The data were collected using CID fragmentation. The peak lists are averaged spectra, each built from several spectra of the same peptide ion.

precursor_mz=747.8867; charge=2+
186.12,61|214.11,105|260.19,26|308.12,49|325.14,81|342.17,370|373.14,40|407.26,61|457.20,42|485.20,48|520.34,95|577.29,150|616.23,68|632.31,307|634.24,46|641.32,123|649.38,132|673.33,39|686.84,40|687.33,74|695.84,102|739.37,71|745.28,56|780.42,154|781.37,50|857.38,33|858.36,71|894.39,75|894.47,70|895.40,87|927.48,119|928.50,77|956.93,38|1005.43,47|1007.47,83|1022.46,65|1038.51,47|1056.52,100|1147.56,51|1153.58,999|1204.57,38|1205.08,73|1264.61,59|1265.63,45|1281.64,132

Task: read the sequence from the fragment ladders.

From precursor m/z 747.8867 and charge 2+, the neutral mass comes to 1493.759 Da.

y ladder, read from the C-terminal end, beginning with water plus a proton (19.018):
y2 260.19: +241.17 = a gap that may be K + L/I (this step gives no order)
y3 407.26: +147.07 = F
y4 520.34: +113.08 = L/I
y5 649.38: +129.04 = E
y6 780.42: +131.04 = M
y7 927.48: +147.06 = F
y8 1056.52: +129.04 = E
y9 1153.58: +97.06 = P
y10 1281.64: +128.06 = Q
From the last y ion to the intact peptide (MH+): 213.13 = a gap that may be G + R, or N + V (this step gives no order)

Take a proton (1.007) as the start and read the b series from the N-terminus:
b2 214.11: +213.10 = a gap that may be G + R, or N + V (this step gives no order)
b3 342.17: +128.06 = Q

These steps get as far as [gap 213.10]QPEFMELF[gap 241.17], leaving the gaps open. Each L may be isoleucine.

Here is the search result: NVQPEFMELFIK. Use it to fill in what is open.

Gap 213.10 -> NV (213.111)
Gap 241.17 -> IK (241.179)
Peptide mass: 1493.759 Da (calculated).

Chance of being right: 0.99
Assigned peaks: y2 (260.19); y3 (407.26); y4 (520.34); y5 (649.38); y6 (780.42); y7 (927.48); y8 (1056.52); y9 (1153.58); y9(2+) (577.29); y10 (1281.64); y10(2+) (641.32); b2 (214.11); b3 (342.17); y8-H2O (1038.51); y10-NH3 (1264.61); y10-H2O(2+) (632.31); b3-NH3 (325.14); a2 (186.12); p-NH3(2+) (739.37); internal PEFME (634.24); y7 M+1 (928.50); y10-NH3 M+1 (1265.63)